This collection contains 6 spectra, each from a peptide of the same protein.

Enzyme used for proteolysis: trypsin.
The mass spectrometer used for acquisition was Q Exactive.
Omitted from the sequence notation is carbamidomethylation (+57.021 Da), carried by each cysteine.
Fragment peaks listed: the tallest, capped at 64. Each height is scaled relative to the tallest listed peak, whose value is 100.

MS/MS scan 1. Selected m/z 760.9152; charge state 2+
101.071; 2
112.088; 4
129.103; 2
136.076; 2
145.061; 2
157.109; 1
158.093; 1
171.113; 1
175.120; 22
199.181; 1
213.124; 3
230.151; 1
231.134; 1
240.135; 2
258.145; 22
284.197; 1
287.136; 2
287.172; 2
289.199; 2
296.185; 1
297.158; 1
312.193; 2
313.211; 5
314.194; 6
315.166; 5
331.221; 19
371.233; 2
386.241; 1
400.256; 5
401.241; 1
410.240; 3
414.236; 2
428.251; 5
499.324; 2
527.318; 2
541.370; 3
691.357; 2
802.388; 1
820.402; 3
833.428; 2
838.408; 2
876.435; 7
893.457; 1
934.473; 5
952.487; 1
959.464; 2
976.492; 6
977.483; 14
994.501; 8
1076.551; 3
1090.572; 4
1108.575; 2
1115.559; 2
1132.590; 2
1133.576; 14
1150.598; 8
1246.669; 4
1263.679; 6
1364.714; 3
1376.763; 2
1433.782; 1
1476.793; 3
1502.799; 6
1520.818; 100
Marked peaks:
175.120 → y1
331.221 → y2
893.457 → y7
994.501 → y8
1150.598 → y10
1263.679 → y11
1376.763 → y12
1433.782 → y13
145.061 → b2
258.145 → b3
371.233 → b4
428.251 → b5
527.318 → b6
157.109 → y1-H2O
158.093 → y1-NH3
313.211 → y2-H2O
314.194 → y2-NH3
691.357 → y5-NH3
876.435 → y7-NH3
977.483 → y8-NH3
1076.551 → y9-NH3
1132.590 → y10-H2O
1133.576 → y10-NH3
1246.669 → y11-NH3
240.135 → b3-H2O
410.240 → b5-H2O
230.151 → a3
400.256 → a5
499.324 → a6
1520.818 → precursor
171.113 → internal GL
284.197 → internal GLL
287.136 → internal TGQ
315.166 → internal GVTG
101.071 → imm(Q)
112.088 → imm(R-NH3)
136.076 → imm(Y)
Matches:
1) SGLLGVTGQYVDRR, 0.99

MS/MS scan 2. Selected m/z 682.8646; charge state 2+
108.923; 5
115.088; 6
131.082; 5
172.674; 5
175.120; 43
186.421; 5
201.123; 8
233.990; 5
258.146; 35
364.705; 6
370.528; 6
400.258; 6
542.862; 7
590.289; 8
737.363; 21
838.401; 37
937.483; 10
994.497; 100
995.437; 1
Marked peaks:
175.120 → y1
737.363 → y6
838.401 → y7
937.483 → y8
994.497 → y9
258.146 → b3
201.123 → internal VT
Matches:
1) SGLLGVTGQYVDR, 0.99

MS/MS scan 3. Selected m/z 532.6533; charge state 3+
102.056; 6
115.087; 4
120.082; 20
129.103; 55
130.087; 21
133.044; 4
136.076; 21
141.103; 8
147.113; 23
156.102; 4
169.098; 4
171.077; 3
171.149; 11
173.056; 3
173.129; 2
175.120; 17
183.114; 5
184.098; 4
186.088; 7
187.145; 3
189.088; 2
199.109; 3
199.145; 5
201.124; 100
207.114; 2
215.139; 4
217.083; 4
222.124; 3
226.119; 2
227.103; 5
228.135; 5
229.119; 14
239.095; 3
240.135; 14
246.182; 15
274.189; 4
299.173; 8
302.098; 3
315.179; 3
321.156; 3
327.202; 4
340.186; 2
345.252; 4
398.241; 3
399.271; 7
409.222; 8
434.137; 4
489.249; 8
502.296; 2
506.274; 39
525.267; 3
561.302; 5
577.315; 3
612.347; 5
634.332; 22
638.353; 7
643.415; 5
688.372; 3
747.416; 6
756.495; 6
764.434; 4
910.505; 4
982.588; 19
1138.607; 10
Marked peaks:
147.113 → y1
246.182 → y2
345.252 → y3
173.129 → y3^2+
643.415 → y6
756.495 → y7
982.588 → y9
229.119 → b2
1138.607 → b10
129.103 → y1-H2O
130.087 → y1-NH3
561.302 → b10-NH3^2+
201.124 → a2
299.173 → internal LAN
327.202 → internal NIV
340.186 → internal PEL
398.241 → internal ANIV
525.267 → internal PELAN
638.353 → internal PELANI
102.056 → imm(E)
Matches:
1) DLEKKPELANIVVK, 0.99
Likely also present: VVDTCTGDLGAPAYR [z=3] - y1 175.120, b2 199.145, y3 409.222, y4 506.274, y5 577.315, y6 634.332, y7 747.416

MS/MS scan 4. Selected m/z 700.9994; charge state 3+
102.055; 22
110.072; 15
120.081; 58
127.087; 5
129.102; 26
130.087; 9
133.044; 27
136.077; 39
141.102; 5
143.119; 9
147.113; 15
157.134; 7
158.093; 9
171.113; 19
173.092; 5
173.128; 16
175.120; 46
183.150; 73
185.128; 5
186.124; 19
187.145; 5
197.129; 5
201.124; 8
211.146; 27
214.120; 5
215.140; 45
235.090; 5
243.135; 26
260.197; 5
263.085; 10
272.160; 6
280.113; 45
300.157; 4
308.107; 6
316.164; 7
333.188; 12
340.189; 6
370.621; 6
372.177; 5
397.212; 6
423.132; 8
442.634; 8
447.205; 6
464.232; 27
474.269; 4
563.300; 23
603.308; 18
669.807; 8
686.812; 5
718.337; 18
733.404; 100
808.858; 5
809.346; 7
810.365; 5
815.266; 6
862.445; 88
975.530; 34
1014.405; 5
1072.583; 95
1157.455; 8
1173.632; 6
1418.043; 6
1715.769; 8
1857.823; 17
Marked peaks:
175.120 → y1
333.188 → y3
464.232 → y4
563.300 → y5
733.404 → y7
862.445 → y8
975.530 → y9
1072.583 → y10
1173.632 → y11
308.107 → b2
423.132 → b3
815.266 → b7
158.093 → y1-NH3
316.164 → y3-NH3
447.205 → y4-NH3
133.044 → a1
280.113 → a2
143.119 → internal GL-CO
171.113 → internal GL
183.150 → internal PL-CO
187.145 → internal LT-CO
197.129 → internal LT-H2O
211.146 → internal PL
215.140 → internal LT
243.135 → internal LE
272.160 → internal GLT
300.157 → internal LEG
340.189 → internal PLE
397.212 → internal PLEG
102.055 → imm(E)
120.081 → imm(F)
Matches:
1) CFDTSM(+15.99)GLTPLEGLVMGTR, 0.99

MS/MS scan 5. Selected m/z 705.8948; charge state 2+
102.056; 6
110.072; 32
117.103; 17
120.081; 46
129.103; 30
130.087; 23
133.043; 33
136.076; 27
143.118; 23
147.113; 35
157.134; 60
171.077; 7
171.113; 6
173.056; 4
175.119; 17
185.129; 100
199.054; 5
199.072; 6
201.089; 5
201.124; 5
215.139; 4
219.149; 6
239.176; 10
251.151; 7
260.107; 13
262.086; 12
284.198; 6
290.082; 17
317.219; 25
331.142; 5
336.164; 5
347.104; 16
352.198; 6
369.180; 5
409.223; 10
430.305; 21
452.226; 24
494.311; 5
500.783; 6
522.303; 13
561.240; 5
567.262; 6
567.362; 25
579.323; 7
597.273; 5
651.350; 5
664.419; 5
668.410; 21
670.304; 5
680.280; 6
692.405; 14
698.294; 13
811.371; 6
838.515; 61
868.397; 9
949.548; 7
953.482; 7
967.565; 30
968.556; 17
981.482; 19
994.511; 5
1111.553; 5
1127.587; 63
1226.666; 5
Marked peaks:
147.113 → y1
317.219 → y3
430.305 → y4
567.362 → y5
668.410 → y6
838.515 → y8
967.565 → y9
1127.587 → y10
1226.666 → y11
185.129 → b2
284.198 → b3
981.482 → b9
129.103 → y1-H2O
130.087 → y1-NH3
949.548 → y9-H2O
157.134 → a2
143.118 → internal AV-CO
171.113 → internal AV
215.139 → internal LT
251.151 → internal HL
260.107 → internal VC
262.086 → internal CE-CO
290.082 → internal CE
331.142 → internal AVC
347.104 → internal CEG
352.198 → internal LTH
409.223 → internal GLTH
102.056 → imm(E)
110.072 → imm(H)
133.043 → imm(C(cam))
Matches:
1) LAVCEGLTHLGIK, 0.99

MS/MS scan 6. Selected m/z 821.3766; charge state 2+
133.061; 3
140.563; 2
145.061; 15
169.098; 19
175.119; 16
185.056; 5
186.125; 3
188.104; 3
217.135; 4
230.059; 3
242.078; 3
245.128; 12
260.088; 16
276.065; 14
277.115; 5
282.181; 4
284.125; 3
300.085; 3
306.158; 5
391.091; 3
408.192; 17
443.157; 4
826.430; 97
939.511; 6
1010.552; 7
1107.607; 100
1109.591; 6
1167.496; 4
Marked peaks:
175.119 → y1
306.158 → y2
826.430 → y6
939.511 → y7
1010.552 → y8
1107.607 → y9
145.061 → b2
260.088 → b3
242.078 → b3-H2O
169.098 → internal PA
217.135 → internal PF-CO
245.128 → internal PF
276.065 → internal DC
282.181 → internal PAL
284.125 → internal DPA
391.091 → internal DCD
408.192 → internal PFY
Matches:
1) SGDCDPALPFYIMR, 0.99

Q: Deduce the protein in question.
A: Acetate kinase (ackA, A0AA87TG05, Treponema medium).

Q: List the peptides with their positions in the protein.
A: CFDTSMGLTPLEGLVMGTR (223-241), SGDCDPALPFYIMR (242-255), SGLLGVTGQYVDR (272-284), SGLLGVTGQYVDRR (272-285), LAVCEGLTHLGIK (342-354), DLEKKPELANIVVK (431-444).

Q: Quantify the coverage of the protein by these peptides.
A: 74 of the 449 residues, or 16%.